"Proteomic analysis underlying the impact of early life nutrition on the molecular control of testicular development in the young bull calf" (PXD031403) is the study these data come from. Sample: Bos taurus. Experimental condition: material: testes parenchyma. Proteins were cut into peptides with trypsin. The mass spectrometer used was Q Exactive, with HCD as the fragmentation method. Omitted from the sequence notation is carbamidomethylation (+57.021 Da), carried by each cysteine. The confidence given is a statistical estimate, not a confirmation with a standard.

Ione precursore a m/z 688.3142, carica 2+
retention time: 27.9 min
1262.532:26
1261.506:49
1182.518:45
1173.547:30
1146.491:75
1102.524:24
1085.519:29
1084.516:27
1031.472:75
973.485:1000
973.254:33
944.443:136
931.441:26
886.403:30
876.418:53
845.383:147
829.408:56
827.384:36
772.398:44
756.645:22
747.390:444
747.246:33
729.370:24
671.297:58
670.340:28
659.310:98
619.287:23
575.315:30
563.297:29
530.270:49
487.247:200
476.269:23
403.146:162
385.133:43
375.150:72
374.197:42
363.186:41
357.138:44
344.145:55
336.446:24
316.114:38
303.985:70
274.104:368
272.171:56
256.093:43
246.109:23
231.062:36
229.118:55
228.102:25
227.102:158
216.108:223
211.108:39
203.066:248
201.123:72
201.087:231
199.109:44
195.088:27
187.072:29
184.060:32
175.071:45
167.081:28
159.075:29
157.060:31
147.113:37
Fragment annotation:
973.485 → y9
747.390 → y7
274.104 → b3
203.066 → b2
201.087 → int. AE
487.247 → y9++
403.146 → b4
227.102 → int. EP
375.150 → a4
201.123 → int. SL
876.418 → y8
175.071 → a2
199.109 → int. EP-CO
256.093 → b3-H2O
385.133 → b4-H2O
374.197 → y7++
363.186 → y3
316.114 → int. DAE
147.113 → y1
1173.547 → y11
1085.519 → y10-H2O M+1
187.072 → int. DA
159.075 → int. DA-CO
563.297 → y5
1084.516 → y10-H2O
729.370 → y7-H2O
1102.524 → y10
246.109 → a3
476.269 → y4
Best match: SDAEPEPSSLSEK
Estimated confidence: high, 99%
Alternative assignments: none
Molecular formula: C56H90N14O26
Mass error: -0.9 ppm
Explained intensity: 66%
Cleavages seen: 9 of 12
Organism: Bos taurus
Observed mass: 1374.614 Da
Order not shown by the fragments: S1-D2, P7-S8, S11-E12